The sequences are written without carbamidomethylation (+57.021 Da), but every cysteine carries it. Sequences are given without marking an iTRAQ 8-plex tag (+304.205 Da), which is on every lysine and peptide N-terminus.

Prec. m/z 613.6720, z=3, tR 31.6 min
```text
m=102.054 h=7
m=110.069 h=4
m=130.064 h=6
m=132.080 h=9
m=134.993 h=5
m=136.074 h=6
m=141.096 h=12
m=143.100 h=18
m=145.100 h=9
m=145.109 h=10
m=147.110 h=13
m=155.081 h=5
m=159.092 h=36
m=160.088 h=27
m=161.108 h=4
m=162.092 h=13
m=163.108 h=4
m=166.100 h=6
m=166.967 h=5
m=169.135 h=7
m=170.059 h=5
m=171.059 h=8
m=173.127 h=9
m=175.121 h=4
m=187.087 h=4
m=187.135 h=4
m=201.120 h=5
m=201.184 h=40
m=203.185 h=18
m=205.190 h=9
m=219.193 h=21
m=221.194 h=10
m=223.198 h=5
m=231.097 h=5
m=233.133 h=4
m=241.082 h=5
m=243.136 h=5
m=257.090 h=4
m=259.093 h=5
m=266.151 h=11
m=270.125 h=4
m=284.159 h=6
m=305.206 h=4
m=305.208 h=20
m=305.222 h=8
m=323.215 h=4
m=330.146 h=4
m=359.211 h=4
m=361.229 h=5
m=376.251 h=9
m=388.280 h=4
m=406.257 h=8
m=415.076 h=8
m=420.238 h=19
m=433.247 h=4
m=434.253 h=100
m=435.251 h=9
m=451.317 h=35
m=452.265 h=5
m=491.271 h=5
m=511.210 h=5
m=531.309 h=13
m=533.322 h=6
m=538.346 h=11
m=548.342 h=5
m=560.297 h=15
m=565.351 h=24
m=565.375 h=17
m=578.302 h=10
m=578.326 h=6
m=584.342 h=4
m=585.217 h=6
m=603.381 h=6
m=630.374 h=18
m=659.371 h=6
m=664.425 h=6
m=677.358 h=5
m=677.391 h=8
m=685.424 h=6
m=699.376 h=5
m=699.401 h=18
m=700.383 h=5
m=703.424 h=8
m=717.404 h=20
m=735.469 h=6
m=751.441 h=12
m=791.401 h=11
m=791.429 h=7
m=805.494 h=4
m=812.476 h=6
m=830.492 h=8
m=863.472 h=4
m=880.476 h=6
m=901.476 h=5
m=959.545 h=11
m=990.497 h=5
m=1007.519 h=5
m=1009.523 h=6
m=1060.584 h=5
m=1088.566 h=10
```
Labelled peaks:
y1 +K: 451.317
y2 +N: 565.351
y3 +W: 751.441
y4 +E: 880.476
y5 +E: 1009.523
b1 +E: 434.253
b2 +P: 531.309
b3 +V: 630.374
b4 +S: 717.404
b5 +L: 830.492
b6 +E: 959.545
b7 +E: 1088.566
y2-NH3: 548.342
y4-NH3: 863.472
b4-H2O: 699.401
b5-H2O: 812.476
a1: 406.257
a7: 1060.584
internal PVS-H2O: 266.151
internal PVS: 284.159
E immonium: 102.054
W immonium: 159.092
First choice: EPVSLEEWNK (0.99)
Modifications: only the fixed ones | Molecular formula: C69[13C]14H131N19[15N]2O25 | Mass error: -5.1 ppm | Intensity explained: 37% | Cleavages seen: 9 of 9 | Measured neutral mass: 1837.994 Da

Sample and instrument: Sample: Mus musculus. Sample details: material: cultured fibroblast cells; time: 24 h treatment; medium: DMEM with 10% fetal bovine serum; mixed in run: normal NIH-3T3 and Ras-transformed NIH-3T3 cells treated with vehicle (DMSO), geldanamycin, PU-H71 or pochoxime A. Enzymatic digestion was performed using trypsin. The mass spectrometer used for acquisition was TripleTOF 5600.